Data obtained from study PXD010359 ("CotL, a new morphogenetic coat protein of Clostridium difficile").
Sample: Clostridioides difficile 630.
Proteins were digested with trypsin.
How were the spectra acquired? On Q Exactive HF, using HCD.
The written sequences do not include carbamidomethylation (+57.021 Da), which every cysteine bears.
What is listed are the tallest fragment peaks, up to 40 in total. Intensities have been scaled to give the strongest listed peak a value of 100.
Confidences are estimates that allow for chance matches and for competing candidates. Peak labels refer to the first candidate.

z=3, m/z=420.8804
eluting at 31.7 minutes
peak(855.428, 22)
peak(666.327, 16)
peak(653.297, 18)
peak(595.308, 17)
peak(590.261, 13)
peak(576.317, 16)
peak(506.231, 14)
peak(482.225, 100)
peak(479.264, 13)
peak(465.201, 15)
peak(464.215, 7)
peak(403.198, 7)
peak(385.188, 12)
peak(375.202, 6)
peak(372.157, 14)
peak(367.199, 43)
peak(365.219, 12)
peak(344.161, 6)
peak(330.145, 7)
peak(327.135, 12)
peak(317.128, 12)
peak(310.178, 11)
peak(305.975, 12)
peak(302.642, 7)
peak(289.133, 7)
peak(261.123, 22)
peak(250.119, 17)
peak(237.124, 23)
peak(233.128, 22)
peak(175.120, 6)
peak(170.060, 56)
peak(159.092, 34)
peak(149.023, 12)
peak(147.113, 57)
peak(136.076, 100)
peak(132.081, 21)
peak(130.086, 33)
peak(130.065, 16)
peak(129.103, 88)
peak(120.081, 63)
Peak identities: y1 147.11, y2 310.18, y3 367.20, y4 482.23, y5 595.31, y7 855.43, b5 666.33, y1-H2O 129.10, y1-NH3 130.09, y4-H2O 464.22, y4-NH3 465.20, a2 250.12, internal-PY-CO 233.13, internal-PY 261.12, Imm-Y 136.08
Likeliest peptide: NYKPYIN[Deamidated]GYK, probability 99%
Modifications: deamidation on N7; Monoisotopic mass: 1259.6186 Da; Precursor mass error: +0.6 ppm; Matched intensity: 58%; Source protein: Hydrolase, NUDIX family (CD630_19840, Q187U3); Location: 11-20